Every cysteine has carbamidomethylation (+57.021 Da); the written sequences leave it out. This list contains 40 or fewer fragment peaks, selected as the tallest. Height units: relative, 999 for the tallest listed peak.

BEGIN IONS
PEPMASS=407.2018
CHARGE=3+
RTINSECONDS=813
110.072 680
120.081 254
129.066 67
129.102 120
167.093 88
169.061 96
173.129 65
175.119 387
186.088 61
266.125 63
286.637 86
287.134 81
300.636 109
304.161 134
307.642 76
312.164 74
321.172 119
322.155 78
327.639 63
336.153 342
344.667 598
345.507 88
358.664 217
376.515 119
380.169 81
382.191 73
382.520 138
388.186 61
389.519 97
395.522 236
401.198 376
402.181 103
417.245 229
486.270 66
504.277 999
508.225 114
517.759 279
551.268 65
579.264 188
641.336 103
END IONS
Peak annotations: none
ID: unassigned
Observed mass: 1218.584 Da

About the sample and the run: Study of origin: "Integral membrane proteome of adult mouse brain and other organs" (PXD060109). Sample origin: Mus musculus. The protease used was trypsin.